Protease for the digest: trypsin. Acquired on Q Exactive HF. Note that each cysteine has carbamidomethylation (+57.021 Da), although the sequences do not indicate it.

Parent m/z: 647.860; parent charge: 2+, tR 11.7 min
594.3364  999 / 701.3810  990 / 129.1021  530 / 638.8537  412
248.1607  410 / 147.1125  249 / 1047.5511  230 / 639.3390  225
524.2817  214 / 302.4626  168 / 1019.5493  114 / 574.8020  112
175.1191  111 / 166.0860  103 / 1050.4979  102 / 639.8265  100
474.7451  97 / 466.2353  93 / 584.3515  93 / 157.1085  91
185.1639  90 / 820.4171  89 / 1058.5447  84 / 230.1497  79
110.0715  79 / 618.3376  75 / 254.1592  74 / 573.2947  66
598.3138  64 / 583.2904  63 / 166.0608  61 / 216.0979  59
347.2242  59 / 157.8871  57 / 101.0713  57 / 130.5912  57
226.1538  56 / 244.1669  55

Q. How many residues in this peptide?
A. The peptide is 11 residues long.

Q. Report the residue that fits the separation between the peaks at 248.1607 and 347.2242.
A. Gap: 99.0635 | Match: valine (V) | Residue mass: 99.0684

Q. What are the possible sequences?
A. RPKPDPEQVTK - 99%

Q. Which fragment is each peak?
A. y1 at 147.1125, y2 at 248.1607, y3 at 347.2242, y6 at 701.3810, b2 at 254.1592, b5 at 594.3364, b7 at 820.4171, b8++ at 474.7451, b9 at 1047.5511, b9++ at 524.2817, b10++ at 574.8020, y1-H2O at 129.1021, y2-H2O at 230.1497, b8-NH3++ at 466.2353, a9 at 1019.5493, precursor-H2O++ at 638.8537, precursor-NH3++ at 639.3390, int(PK) at 226.1538, imm Q at 101.0713

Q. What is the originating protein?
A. J domain-containing protein (A0A7M7LUG8), residues 38 to 48.

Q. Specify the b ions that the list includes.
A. b2, b5, b7, b8, b9 and b10.

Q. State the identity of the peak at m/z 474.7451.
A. Peak m/z 474.7451 -> b8++: the first 8 residues (RPKPDPEQ), charge 2+.